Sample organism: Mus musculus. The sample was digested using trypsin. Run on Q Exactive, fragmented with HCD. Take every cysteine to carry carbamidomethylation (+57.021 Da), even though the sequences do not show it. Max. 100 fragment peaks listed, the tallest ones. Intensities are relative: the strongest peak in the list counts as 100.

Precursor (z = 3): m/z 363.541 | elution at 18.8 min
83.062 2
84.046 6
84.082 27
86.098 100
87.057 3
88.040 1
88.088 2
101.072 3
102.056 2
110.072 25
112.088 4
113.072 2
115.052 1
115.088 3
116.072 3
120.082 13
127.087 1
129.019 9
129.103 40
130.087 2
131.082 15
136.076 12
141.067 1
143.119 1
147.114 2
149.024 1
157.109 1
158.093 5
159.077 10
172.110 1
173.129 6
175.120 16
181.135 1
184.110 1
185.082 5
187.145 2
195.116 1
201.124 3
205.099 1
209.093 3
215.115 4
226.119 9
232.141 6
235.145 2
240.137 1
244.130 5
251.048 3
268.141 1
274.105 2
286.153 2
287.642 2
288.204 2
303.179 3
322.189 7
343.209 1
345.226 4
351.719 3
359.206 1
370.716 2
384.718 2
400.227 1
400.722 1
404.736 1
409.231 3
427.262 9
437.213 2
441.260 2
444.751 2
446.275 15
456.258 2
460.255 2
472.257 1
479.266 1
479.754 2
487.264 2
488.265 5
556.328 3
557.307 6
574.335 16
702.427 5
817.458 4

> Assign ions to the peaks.
- 175.120: y1 +R
- 232.141: y2 +G
- 345.226: y3 +L
- 446.275: y4 +T
- 574.335: y5 +Q
- 702.427: y6 +K
- 351.719: y6^2
- 817.458: y7 +D
- 409.231: y7^2
- 444.751: y8^2 +A
- 488.265: y9^2 +S
- 201.124: b2 +IS
- 157.109: y1-H2O
- 158.093: y1-NH3
- 215.115: y2-NH3
- 556.328: y5-H2O
- 557.307: y5-NH3
- 343.209: y6-NH3^2
- 400.227: y7-H2O^2
- 400.722: y7-NH3^2
- 479.266: y9-H2O^2
- 479.754: y9-NH3^2
- 173.129: a2
- 131.082: SA-CO internal
- 141.067: SA-H2O internal
- 159.077: SA internal
- 244.130: DK internal
- 274.105: SAD internal
- 84.046: imm. Q-NH3
- 84.082: imm. K-NH3
- 86.098: imm. L/I
- 88.040: imm. D
- 101.072: imm. Q
- 112.088: imm. R-NH3

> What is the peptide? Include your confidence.
ISADKQTLGR
Posterior probability: 99%

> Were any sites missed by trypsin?
1 left uncut: after K5.

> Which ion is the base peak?
For m/z 86.098, the assignment is imm. L/I: the immonium ion of leucine or isoleucine.

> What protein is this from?
Complement C1r-A subcomponent (C1ra, Q8CG16), residues 77 to 86 (not unique: other genes encoding it, 1).

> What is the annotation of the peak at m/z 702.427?
You are looking at y6 at m/z 702.427, which corresponds to the last 6 residues (KQTLGR), charge 1+.